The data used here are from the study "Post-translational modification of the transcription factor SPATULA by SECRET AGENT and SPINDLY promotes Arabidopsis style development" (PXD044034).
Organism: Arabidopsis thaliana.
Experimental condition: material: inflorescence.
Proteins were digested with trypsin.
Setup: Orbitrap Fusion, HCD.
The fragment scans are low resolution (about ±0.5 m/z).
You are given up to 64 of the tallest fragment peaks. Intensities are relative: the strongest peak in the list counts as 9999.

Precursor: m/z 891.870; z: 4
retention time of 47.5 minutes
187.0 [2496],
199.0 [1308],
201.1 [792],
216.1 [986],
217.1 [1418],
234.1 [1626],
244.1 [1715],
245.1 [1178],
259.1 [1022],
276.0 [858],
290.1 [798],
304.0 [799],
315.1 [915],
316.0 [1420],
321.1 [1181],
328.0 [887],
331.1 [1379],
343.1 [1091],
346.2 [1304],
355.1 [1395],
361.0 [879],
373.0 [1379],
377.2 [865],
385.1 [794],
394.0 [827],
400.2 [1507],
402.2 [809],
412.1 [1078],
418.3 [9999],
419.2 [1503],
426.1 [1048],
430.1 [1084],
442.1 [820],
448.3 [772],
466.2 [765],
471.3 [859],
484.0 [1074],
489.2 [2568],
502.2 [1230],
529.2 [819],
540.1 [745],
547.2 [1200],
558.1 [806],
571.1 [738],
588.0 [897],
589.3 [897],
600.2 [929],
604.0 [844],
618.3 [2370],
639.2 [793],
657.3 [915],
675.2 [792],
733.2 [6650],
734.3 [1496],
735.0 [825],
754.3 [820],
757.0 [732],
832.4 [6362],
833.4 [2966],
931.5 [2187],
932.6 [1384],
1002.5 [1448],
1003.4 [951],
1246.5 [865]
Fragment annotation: 234.1 y2; 321.1 y3; 418.3 y4; 489.2 y5; 618.3 y6; 733.2 y7; 832.4 y8; 931.5 y9; 466.2 y9++; 1002.5 y10; 187.0 b2; 361.0 b4; 448.3 b5; 547.2 b6; 675.2 b8; 216.1 y2-H2O; 217.1 y2-NH3; 304.0 y3-NH3; 400.2 y4-H2O; 471.3 y5-H2O; 600.2 y6-H2O; 343.1 b4-H2O; 430.1 b5-H2O; 529.2 b6-H2O; 657.3 b8-H2O; 419.2 y4 M+1; 734.3 y7 M+1; 833.4 y8 M+1; 932.6 y9 M+1; 1003.4 y10 M+1
Best match: VSSSSVGASGNETDEYDC[Carbamidomethyl]ESEEGGEAVVDEAPSSK
Reliability: 0.90
Elemental formula: C141H218N38O68S | Explained intensity: 64% | Bond coverage: 14 of 34 | Neutral mass: 3563.451 Da | Residues the ladder does not order: V1-S2, G7-A8, S9-E25, S34-K35